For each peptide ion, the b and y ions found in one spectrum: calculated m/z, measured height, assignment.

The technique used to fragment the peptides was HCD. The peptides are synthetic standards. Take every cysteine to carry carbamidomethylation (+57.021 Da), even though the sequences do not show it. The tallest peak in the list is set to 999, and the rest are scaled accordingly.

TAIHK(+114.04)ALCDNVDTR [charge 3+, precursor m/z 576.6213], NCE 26
173.0921 : 230 b2
175.1190 : 30 y1
276.1666 : 999 y2
286.1761 : 50 b3
302.6561 : 10 y5(2+)
368.7086 : 140 b6(2+)
391.1936 : 500 y3
423.2350 : 110 b4
425.2507 : 330 b7(2+)
440.1849 : 250 y7(2+)
490.2620 : 310 y4
496.7269 : 90 y8(2+)
505.2660 : 260 b8(2+)
532.2455 : 30 y9(2+)
562.7795 : 240 b9(2+)
604.3049 : 400 y5
619.8010 : 180 b10(2+)
653.3145 : 180 y10(2+)
665.3729 : 70 b5
669.3351 : 160 b11(2+)
719.3318 : 649 y6
721.8439 : 500 y11(2+)
726.8486 : 340 b12(2+)
736.4100 : 240 b6
778.3859 : 330 y12(2+)
813.9045 : 50 y13(2+)
849.4941 : 240 b7
879.3625 : 549 y7
992.4466 : 90 y8
1009.5248 : 40 b8
1063.4836 : 30 y9
1124.5518 : 30 b9
1305.6216 : 20 y10

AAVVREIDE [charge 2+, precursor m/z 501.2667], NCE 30
143.0815 : 569 b2
148.0604 : 529 y1
242.1499 : 330 b3
263.0874 : 679 y2
313.6847 : 20 b6(2+)
341.2183 : 20 b4
376.1714 : 10 y3
427.7402 : 20 b8(2+)
430.2296 : 130 y7(2+)
497.3195 : 70 b5
626.3621 : 210 b6
661.3151 : 420 y5
739.4461 : 420 b7
760.3835 : 999 y6
854.4730 : 390 b8
859.4520 : 889 y7
930.4891 : 150 y8

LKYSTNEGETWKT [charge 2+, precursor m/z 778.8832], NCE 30
242.1863 : 648 b2
248.1605 : 378 y2
405.2496 : 378 b3
434.2398 : 135 y3
492.2816 : 54 b4
535.2875 : 162 y4
562.2669 : 108 b10(2+)
719.3541 : 81 b12(2+)
721.3515 : 216 y6
722.3412 : 405 y12(2+)
836.4149 : 81 b7
850.3941 : 81 y7
964.4371 : 135 y8
1022.4789 : 135 b9
1065.4847 : 162 y9
1123.5266 : 189 b10
1152.5167 : 459 y10
1309.6060 : 216 b11
1315.5801 : 999 y11